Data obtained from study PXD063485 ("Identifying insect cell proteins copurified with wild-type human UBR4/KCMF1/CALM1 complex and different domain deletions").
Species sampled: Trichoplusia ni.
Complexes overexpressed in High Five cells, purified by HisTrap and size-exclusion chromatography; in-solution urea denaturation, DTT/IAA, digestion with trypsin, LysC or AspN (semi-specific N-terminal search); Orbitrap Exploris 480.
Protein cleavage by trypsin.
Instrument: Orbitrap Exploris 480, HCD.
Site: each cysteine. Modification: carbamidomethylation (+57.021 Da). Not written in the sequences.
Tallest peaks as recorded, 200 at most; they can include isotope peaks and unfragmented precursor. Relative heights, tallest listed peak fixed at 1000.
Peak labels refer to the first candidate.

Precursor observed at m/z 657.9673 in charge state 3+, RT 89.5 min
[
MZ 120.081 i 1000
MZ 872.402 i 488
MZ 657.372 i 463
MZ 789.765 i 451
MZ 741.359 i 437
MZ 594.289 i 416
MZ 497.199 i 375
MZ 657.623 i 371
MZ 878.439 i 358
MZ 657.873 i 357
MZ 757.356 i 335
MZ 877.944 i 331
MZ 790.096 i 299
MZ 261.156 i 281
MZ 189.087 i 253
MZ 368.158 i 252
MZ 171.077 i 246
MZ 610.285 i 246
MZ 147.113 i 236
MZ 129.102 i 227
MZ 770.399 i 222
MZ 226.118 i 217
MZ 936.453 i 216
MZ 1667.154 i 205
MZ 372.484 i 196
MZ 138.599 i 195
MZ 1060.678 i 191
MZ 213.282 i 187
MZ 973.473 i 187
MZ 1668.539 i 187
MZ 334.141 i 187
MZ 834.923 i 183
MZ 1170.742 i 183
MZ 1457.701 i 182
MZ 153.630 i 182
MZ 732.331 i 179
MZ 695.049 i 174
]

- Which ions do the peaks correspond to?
  147.11 is y1; 261.16 is y2; 594.29 is y5; 741.36 is y6; 872.40 is y7; 368.16 is b3; 497.20 is b4; 610.29 is b5; 757.36 is b6; 129.10 is y1-H2O; 1457.70 is y12-H2O; 334.14 is int. FDA; 120.08 is imm(F)

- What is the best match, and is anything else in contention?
  TEHEIFNQTMFDAFNK - very strong

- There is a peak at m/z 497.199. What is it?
  The identity of the m/z 497.199 peak is b4: the first 4 residues (TEHE), charge 1+.

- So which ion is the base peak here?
  Ion imm(F) is the peak at m/z 120.081: the immonium ion of phenylalanine.